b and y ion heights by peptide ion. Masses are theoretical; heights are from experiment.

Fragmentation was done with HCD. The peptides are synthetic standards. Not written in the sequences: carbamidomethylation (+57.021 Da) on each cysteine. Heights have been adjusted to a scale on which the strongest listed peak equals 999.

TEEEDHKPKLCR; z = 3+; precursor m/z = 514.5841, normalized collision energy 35
175.119	113	y_1
231.098	373	b_2
337.194	152	y_5(2+)
469.771	385	y_7(2+)
527.285	94	y_8(2+)
591.806	203	y_9(2+)
656.327	999	y_10(2+)
673.381	765	y_5
720.849	257	y_11(2+)
801.476	122	y_6

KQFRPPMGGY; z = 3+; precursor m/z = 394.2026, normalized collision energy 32
182.081	999	y_1
239.103	204	y_2
257.161	47	b_2
280.669	40	b_4(2+)
296.124	25	y_3
329.195	224	b_5(2+)
377.722	110	b_6(2+)
471.753	172	b_8(2+)
500.263	255	b_9(2+)
657.383	45	b_5

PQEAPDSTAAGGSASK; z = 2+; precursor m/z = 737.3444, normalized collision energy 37
147.113	100	y_1
226.119	991	b_2
234.145	186	y_2
305.182	66	y_3
355.161	707	b_3
392.214	75	y_4
426.198	354	b_4
449.235	108	y_5
506.257	381	y_6
524.749	62	y_12(2+)
577.294	356	y_7
648.331	202	y_8
749.379	115	y_9
836.411	273	y_10
951.438	132	y_11
1048.491	999	y_12
1119.528	214	y_13
1248.570	203	y_14

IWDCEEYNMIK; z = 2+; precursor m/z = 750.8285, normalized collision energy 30
147.113	112	y_1
260.197	95	y_2
300.171	280	b_2
391.237	84	y_3
415.198	98	b_3
505.280	155	y_4
543.733	31	y_8(2+)
668.344	201	y_5
694.286	60	y_10(2+)
704.271	7	b_5
797.386	168	y_6
833.313	22	b_6
926.429	161	y_7
996.377	8	b_7
1086.459	365	y_8
1110.420	24	b_8
1201.486	999	y_9
1241.460	30	b_9
1387.566	156	y_10

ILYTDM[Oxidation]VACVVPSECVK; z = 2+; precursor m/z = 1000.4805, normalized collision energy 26
147.113	20	y_1
227.175	74	b_2
246.181	14	y_2
390.239	30	b_3
406.212	57	y_3
491.286	19	b_4
535.254	21	y_4
606.313	31	b_5
622.286	33	y_5
697.827	9	y_12(2+)
719.339	999	y_6
753.349	37	b_6
805.865	7	y_14(2+)
818.408	255	y_7
852.417	96	b_7
887.396	89	y_15(2+)
917.476	97	y_8
923.454	65	b_8
943.938	9	y_16(2+)
1077.507	219	y_9
1083.485	42	b_9
1148.544	361	y_10
1182.553	91	b_10
1247.612	86	y_11
1281.622	149	b_11
1394.648	51	y_12
1509.675	60	y_13
1610.722	70	y_14
1773.786	25	y_15

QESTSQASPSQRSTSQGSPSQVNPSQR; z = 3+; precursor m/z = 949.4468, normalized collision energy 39
175.119	404	y_1
258.108	416	b_2
303.178	84	y_2
345.140	149	b_3
390.210	40	y_3
446.188	26	b_4
487.262	721	y_4
506.762	69	y_9(2+)
533.220	25	b_5
601.305	487	y_5
700.374	260	y_6
828.432	131	y_7
858.425	76	y_16(2+)
915.464	208	y_8
922.454	62	y_17(2+)
965.970	82	y_18(2+)
1012.517	715	y_9
1014.496	999	y_19(2+)
1058.012	631	y_20(2+)
1093.531	506	y_21(2+)
1099.549	107	y_10
1156.571	288	y_11
1157.560	419	y_22(2+)
1201.076	360	y_23(2+)
1251.600	116	y_24(2+)
1284.629	56	y_12
1287.592	53	b_12
1295.116	362	y_25(2+)
1359.637	32	y_26(2+)
1371.661	109	y_13
1472.709	41	y_14
1559.741	92	y_15

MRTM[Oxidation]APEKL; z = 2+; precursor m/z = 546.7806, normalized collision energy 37
132.102	76	y_1
260.197	528	y_2
268.620	119	b_4(2+)
288.149	95	b_2
304.138	112	b_5(2+)
352.665	42	b_6(2+)
389.197	55	b_3
486.292	151	y_4
536.232	357	b_4
607.269	999	b_5
704.322	40	b_6
833.364	917	b_7
961.459	41	b_8

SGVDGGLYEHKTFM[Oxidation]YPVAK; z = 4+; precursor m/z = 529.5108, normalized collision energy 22
145.061	114	b_2
147.113	17	y_1
218.150	11	y_2
244.129	100	b_3
359.156	38	b_4
414.271	11	y_4
486.747	28	y_8(2+)
548.281	10	y_13(3+)
567.289	39	y_14(3+)
586.296	251	y_15(3+)
619.324	55	y_10(2+)
624.638	999	y_16(3+)
657.661	330	y_17(3+)
676.668	204	y_18(3+)
683.845	40	y_11(2+)
765.376	55	y_12(2+)
850.429	10	y_14(2+)
878.940	26	y_15(2+)
936.453	28	y_16(2+)

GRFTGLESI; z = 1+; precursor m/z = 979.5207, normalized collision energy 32
132.102	31	y_1
214.130	293	b_2
219.134	83	y_2
348.177	50	y_3
361.198	98	b_3
462.246	84	b_4
518.282	29	y_5
519.267	79	b_5
619.330	36	y_6
632.352	148	b_6
761.394	999	b_7
766.398	58	y_7
848.426	291	b_8
922.499	52	y_8

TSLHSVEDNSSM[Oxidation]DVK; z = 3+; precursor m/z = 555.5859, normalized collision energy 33
147.113	491	y_1
189.087	337	b_2
246.181	947	y_2
254.625	44	y_4(2+)
263.635	73	b_5(2+)
298.141	82	y_5(2+)
341.657	71	y_6(2+)
361.208	224	y_3
377.690	113	b_7(2+)
435.204	191	b_8(2+)
439.230	434	b_4
508.244	628	y_4
526.262	450	b_5
535.741	49	b_10(2+)
595.276	995	y_5
625.330	425	b_6
682.293	999	y_12(2+)
682.308	999	y_6
754.373	386	b_7
782.351	44	y_14(2+)
796.351	289	y_7
869.400	499	b_8
911.378	193	y_8
983.443	176	b_9
1040.420	60	y_9
1226.521	80	y_11

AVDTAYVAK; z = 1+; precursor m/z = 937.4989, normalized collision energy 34
147.113	184	y_1
171.113	142	b_2
218.150	468	y_2
286.140	262	b_3
317.218	530	y_3
387.187	404	b_4
458.225	987	b_5
480.282	419	y_4
551.319	142	y_5
621.288	999	b_6
652.366	237	y_6
720.356	162	b_7

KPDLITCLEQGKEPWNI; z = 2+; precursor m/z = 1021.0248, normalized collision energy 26
226.155	230	b_2
246.145	63	y_2
341.182	222	b_3
454.266	79	b_4
529.277	999	y_4
567.350	355	b_5
658.320	106	y_5
668.398	91	b_6
756.890	78	b_13(2+)
828.428	97	b_7
843.436	181	y_7
898.456	366	b_15(2+)
941.512	176	b_8
955.477	387	b_16(2+)
956.977	87	y_16(2+)
1070.555	101	b_9
1100.537	120	y_9
1198.614	127	b_10
1383.730	81	b_12
1512.773	139	b_13

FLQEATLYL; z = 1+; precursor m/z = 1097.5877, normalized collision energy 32
261.160	667	b_2
295.165	253	y_2
389.218	999	b_3
518.261	466	b_4
589.298	230	b_5
690.346	185	b_6
803.430	74	b_7

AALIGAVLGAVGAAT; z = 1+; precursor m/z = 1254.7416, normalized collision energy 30
143.081	6	b_2
191.103	8	y_2
256.166	174	b_3
319.161	16	y_4
369.250	145	b_4
418.230	35	y_5
426.271	218	b_5
489.267	10	y_6
497.308	773	b_6
546.288	18	y_7
596.377	999	b_7
659.372	77	y_8
709.461	255	b_8
758.441	11	y_9
766.482	453	b_9
837.519	398	b_10
936.588	71	b_11
993.609	61	b_12
1064.646	19	b_13